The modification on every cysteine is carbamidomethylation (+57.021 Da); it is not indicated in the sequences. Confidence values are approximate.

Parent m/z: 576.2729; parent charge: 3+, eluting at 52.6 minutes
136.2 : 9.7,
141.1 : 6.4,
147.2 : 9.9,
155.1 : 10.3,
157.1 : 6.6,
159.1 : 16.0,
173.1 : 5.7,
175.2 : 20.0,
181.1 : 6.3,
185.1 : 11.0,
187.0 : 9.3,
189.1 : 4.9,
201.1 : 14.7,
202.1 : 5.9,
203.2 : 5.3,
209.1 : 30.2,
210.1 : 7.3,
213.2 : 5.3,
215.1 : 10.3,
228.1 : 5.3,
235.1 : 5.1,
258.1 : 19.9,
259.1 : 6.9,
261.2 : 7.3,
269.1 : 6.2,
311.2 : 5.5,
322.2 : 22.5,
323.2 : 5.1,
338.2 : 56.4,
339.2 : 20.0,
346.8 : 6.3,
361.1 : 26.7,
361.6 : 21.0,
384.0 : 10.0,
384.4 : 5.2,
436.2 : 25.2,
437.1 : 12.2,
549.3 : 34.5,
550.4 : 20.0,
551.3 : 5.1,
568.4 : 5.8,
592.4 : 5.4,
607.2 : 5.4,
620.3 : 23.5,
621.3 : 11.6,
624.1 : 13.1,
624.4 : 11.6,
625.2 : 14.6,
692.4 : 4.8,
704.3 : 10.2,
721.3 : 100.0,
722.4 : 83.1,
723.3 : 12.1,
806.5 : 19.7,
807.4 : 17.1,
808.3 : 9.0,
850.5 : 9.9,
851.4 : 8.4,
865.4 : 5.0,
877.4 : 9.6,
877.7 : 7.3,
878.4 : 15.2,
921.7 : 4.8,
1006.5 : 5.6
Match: AHINIAADAEPGNDYR (99%)
Mods: none | Molecular formula: C73H111N23O26 | Share of listed intensity explained: 45% | Bonds covered: 10 of 15 | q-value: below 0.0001 | Source protein: K Homology domain-containing protein (AB1Y20_014588, A0AB34IB10) | Neutral mass: 1725.797 Da
Matched peaks:
m/z 136.2: imm(Y)
m/z 157.1: y1-H2O
m/z 175.2: y1
m/z 181.1: a2
m/z 209.1: b2
m/z 322.2: b3
m/z 338.2: y2
m/z 361.1: y6²⁺
m/z 436.2: b4
m/z 549.3: b5
m/z 607.2: y5-NH3
m/z 620.3: b6
m/z 621.3: b6+i
m/z 704.3: y6-NH3
m/z 721.3: y6
m/z 806.5: b8
m/z 877.4: b9
m/z 1006.5: b10

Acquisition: The sample was taken from Prymnesium parvum. Sample conditions: strain: 12B1; material: lyophilized cell pellet; extract: tryptic peptides (urea/SDS lysate). Proteins were proteolysed with trypsin. Instrument: Orbitrap Fusion; fragmentation: HCD. Fragment m/z values are accurate only to about 0.5.